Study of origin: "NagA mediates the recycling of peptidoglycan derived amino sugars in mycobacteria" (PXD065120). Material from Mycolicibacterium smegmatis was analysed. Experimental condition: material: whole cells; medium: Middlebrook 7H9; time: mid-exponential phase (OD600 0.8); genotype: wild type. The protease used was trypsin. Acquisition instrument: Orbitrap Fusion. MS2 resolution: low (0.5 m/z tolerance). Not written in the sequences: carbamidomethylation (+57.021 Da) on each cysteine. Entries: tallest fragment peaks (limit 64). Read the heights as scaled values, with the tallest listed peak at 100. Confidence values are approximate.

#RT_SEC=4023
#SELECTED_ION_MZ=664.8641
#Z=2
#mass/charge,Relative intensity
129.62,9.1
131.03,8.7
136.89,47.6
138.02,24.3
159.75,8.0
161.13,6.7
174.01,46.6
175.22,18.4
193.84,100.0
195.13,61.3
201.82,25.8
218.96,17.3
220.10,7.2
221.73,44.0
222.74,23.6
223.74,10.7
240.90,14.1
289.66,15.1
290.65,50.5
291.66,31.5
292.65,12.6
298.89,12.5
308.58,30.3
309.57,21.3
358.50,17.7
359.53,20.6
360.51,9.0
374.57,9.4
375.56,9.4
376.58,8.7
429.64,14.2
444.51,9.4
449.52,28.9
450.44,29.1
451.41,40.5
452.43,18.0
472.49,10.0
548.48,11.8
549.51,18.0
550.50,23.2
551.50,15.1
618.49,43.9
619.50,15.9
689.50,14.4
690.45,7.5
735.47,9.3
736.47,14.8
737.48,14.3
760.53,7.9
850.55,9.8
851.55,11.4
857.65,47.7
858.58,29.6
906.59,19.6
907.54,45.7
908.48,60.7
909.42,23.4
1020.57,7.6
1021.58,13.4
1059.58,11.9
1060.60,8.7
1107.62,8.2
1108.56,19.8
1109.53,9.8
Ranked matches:
1. GVISDPAAPFGGIK (highly likely, 90%)
Mods: none; Explained intensity: 14%; Cleavages seen: 5 of 13; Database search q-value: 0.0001; From protein: Succinate semialdehyde dehydrogenase (MSMEI_5386, I7G7Z8); Order not fixed by the main ion series: G1-I3, S4-D5, P9-K14
Ion assignments:
ion	m/z
y(6)	618.49
y(7)	689.50
y(8)	760.53
y(9)	857.65
y(11)	1059.58
b(5)	472.49
y(6) isotope	619.50
y(7) isotope	690.45
y(9) isotope	858.58
y(11) isotope	1060.60